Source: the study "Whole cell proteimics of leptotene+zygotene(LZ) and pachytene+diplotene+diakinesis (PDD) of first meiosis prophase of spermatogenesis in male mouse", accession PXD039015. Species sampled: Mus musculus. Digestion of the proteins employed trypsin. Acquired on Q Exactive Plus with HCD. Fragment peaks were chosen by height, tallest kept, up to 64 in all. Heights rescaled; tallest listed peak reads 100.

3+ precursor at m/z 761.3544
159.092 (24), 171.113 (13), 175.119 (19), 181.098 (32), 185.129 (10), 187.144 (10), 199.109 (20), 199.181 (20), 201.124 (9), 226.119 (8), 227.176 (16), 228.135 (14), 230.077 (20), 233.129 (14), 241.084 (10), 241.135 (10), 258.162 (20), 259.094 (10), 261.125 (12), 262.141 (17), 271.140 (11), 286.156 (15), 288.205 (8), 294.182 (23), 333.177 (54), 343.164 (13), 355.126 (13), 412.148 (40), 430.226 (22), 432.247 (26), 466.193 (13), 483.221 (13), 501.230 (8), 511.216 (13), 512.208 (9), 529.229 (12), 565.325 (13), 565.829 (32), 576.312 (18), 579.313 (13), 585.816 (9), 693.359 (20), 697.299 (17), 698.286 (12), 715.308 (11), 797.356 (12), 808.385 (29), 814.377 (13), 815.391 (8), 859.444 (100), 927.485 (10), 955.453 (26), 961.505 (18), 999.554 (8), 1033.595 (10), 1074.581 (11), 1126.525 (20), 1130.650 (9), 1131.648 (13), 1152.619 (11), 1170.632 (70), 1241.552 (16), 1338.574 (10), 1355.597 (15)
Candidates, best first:
1. EENGVWVLNDGNFDNFVADK (confident, 99%)
Calculated mass: 2281.0287 Da
Precursor error: +5.5 ppm
Bond coverage: 14 of 19
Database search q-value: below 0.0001
From protein: Protein disulfide-isomerase A4 (Pdia4, P08003)
Residues: 53-72
Organism: Mus musculus
Order not fixed by the main ion series: N3-V5, G11-N12, D19-K20
Assigned peaks:
| m/z | ion |
|---|---|
| 159.092 | imm W |
| 241.084 | b2-H2O+ |
| 259.094 | b2+ |
| 262.141 | y2+ |
| 271.140 | NGV internal |
| 333.177 | y3+ |
| 343.164 | LND internal |
| 355.126 | b3-H2O+ |
| 412.148 | b4-H2O+ |
| 432.247 | y4+ |
| 501.230 | a5+ |
| 511.216 | b5-H2O+ |
| 512.208 | b5-NH3+ |
| 529.229 | b5+ |
| 579.313 | y5+ |
| 693.359 | y6+ |
| 697.299 | b6-H2O+ |
| 698.286 | b6-NH3+ |
| 715.308 | b6+ |
| 797.356 | b7-NH3+ |
| 808.385 | y7+ |
| 814.377 | b7+ |
| 955.453 | y8+ |
| 1126.525 | y10+ |
| 1241.552 | y11+ |
| 1338.574 | y12-NH3+ |
| 1355.597 | y12+ |
Further peaks fit a co-eluting peptide: IASSIVAQTAGIPTLPWSGSGLR (3+), giving y1+ 175.119, b2+ 185.129, y2+ 288.205, y6+ 576.312, y8+ 859.444, b11+ 999.554, y11+ 1170.632